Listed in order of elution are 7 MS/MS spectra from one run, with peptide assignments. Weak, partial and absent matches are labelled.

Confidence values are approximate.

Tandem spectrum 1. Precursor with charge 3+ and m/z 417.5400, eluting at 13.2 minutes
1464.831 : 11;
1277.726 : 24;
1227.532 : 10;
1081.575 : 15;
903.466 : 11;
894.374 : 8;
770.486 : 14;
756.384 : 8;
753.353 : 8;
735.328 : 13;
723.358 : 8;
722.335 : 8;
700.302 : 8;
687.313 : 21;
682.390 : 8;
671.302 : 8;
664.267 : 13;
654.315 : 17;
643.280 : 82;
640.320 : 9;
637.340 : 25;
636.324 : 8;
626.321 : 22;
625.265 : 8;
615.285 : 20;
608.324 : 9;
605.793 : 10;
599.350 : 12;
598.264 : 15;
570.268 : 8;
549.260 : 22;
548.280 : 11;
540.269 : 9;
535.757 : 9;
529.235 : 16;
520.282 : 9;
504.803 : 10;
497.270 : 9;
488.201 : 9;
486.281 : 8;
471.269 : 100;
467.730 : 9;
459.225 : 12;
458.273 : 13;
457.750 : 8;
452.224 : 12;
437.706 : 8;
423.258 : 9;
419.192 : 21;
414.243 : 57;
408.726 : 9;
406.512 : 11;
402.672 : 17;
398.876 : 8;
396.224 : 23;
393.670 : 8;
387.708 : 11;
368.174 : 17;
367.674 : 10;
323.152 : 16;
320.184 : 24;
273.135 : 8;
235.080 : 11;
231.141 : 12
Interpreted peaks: y4 414.243; y5 +G 471.269; y6 +H 608.324; b4 529.235; b5 +N 643.280; b7^2+ +HG 419.192; y10-H2O^2+ 548.280; b5-H2O 625.265; a2 273.135; a5 615.285
Call: HYLDNHGPAAR
Estimated confidence: 90%
Runners-up: n/a

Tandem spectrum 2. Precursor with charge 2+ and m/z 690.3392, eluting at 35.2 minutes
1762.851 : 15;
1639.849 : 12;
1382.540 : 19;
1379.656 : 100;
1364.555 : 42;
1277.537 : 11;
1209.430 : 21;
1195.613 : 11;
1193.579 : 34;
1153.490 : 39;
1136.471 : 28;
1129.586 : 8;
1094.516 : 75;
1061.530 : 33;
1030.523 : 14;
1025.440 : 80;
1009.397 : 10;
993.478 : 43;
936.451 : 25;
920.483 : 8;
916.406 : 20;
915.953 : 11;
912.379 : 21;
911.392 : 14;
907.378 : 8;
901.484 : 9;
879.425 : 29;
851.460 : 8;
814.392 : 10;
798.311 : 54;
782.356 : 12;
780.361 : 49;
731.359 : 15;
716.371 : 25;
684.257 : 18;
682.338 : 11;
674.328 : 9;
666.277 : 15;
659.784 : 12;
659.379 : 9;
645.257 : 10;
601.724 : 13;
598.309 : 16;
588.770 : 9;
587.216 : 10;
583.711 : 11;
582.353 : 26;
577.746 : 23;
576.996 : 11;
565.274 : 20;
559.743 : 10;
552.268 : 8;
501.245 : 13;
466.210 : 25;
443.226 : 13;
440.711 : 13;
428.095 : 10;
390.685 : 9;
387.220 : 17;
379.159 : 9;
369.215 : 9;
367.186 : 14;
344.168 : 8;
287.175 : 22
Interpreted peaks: y4 466.210; y5 +V 565.274; y7 +QS 780.361; y7^2+ 390.685; y8 +V 879.425; y9 +G 936.451; y10 +G 993.478; y11 +T 1094.516; y12 +V 1193.579; b4 387.220; b11 1061.530; y11-CH4SO 1030.523; y12-CH4SO 1129.586; b4-H2O 369.215
Call: SVVTGGVQSVM(+15.99)GSR
Estimated confidence: 90%
Runners-up: n/a

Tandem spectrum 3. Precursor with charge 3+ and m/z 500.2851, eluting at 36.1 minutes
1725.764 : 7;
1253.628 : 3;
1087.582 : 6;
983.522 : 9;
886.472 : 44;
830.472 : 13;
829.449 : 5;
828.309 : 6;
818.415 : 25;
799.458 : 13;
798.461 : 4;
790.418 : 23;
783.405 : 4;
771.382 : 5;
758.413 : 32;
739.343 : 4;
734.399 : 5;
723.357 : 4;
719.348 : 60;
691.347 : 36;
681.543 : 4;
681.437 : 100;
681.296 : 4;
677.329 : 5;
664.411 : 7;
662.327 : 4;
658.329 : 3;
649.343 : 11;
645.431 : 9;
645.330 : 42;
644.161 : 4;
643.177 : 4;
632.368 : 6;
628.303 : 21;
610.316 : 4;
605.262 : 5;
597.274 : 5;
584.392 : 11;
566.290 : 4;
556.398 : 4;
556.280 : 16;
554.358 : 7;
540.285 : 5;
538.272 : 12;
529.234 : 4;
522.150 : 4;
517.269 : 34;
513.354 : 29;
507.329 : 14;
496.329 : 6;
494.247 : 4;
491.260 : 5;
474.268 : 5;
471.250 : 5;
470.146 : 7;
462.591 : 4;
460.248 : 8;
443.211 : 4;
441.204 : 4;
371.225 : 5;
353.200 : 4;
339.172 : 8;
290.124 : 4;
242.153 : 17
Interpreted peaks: y4 513.354; y5 +A 584.392; y6 +P 681.437; b5 556.280; b6 +Y 719.348; b7 +V 818.415; y4-NH3 496.329; y6-NH3 664.411; b5-H2O 538.272; a7 790.418
Call: SRQPSYVPAPLRK
Estimated confidence: 90%
Runners-up: n/a

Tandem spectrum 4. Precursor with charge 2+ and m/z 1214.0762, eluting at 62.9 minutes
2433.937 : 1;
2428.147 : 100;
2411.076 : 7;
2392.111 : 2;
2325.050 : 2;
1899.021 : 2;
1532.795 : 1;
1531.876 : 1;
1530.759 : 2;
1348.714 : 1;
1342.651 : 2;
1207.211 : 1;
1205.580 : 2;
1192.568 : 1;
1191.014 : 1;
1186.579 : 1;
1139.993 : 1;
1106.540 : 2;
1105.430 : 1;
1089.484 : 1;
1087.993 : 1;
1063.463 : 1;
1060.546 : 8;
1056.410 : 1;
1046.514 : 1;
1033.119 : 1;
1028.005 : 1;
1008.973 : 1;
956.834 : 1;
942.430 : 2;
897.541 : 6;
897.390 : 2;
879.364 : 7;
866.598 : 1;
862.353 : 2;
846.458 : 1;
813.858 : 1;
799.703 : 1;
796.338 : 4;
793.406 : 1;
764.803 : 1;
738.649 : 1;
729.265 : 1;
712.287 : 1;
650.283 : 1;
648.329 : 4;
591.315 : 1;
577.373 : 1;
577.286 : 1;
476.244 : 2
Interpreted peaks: y4 476.244; y5 +T 577.286; y6 +A 648.329; y15 1530.759; b7 796.338; b8 +T 897.390; b8-H2O 879.364; b10-H2O 1063.463; prec-NH3^2+ 1205.580
Call: ESVTDYTTPSSSLPNTVATNNTK
Estimated confidence: 60%
Runners-up: anything else, probability 40%

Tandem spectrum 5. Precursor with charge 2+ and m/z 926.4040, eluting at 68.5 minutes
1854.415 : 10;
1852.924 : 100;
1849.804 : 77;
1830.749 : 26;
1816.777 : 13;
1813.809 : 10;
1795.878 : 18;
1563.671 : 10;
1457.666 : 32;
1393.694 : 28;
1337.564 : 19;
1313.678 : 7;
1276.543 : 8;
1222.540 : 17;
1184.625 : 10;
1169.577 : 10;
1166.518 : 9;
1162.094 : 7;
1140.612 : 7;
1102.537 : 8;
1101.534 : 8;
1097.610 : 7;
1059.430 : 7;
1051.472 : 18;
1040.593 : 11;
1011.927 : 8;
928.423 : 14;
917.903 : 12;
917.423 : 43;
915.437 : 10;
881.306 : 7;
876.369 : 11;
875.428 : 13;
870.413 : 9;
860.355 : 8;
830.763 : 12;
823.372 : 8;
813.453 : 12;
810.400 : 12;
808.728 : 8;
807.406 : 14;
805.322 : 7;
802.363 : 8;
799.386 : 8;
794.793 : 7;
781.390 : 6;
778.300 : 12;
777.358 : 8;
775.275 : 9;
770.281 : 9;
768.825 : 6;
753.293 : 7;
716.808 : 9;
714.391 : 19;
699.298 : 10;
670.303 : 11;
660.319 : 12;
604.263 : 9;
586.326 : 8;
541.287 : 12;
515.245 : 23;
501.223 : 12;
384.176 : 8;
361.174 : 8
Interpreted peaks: y5 660.319; y6 +F 807.406; y8 +DE 1051.472; y10 +GN 1222.540; y11 +D 1337.564; b5 515.245; y12-H2O^2+ 716.808; prec-NH3^2+ 917.903
Call: (+42.01)-SGTNLDGNDEFDEQLR
Estimated confidence: 90%
Runners-up: n/a

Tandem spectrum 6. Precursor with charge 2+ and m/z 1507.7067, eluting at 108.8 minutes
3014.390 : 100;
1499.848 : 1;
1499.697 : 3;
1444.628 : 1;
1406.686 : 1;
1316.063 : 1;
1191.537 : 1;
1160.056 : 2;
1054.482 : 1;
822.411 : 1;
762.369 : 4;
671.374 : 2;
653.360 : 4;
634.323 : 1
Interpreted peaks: y6 762.369; y11 1444.628; b7 671.374; b7-H2O 653.360; prec 3014.390
Call: VSVVANTPSGPVEAFDFDEYQPEM(+15.99)LEK
Estimated confidence: 60%
Runners-up: anything else, probability 40%

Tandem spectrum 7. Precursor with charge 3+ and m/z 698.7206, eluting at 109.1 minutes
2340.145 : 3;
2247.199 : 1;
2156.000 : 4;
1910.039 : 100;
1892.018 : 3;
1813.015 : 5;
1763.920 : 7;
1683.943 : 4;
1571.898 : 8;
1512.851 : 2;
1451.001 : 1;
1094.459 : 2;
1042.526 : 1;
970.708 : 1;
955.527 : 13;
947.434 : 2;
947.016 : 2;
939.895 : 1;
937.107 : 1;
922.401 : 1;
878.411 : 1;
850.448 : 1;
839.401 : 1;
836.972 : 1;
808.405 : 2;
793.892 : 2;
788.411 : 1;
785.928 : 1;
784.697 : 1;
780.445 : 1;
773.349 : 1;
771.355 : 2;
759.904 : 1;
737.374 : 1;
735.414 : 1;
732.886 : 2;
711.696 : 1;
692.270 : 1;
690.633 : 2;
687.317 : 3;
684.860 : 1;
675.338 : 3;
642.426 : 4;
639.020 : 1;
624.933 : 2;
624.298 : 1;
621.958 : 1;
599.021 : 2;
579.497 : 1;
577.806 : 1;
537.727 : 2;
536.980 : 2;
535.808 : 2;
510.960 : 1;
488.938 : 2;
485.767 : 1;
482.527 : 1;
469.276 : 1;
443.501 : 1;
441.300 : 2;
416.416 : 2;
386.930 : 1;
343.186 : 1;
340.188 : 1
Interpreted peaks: y6 642.426; y13^2+ 735.414; y14^2+ +T 785.928; y15 +L 1683.943; y16 +E 1813.015; y17 +P 1910.039; y17^2+ 955.527; y17-H2O 1892.018; y17-NH3^2+ 947.016; int. LPE 340.188
Call: ALPELTKLLNDEDPVVVTK
Estimated confidence: 90%
Runners-up: n/a

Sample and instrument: This one is from Homo sapiens. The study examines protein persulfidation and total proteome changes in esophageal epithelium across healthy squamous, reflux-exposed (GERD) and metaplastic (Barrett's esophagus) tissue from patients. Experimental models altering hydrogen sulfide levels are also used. Sample conditions: material: esophageal biopsy. Protease for the digest: trypsin. Instrument of acquisition: timsTOF Pro 2.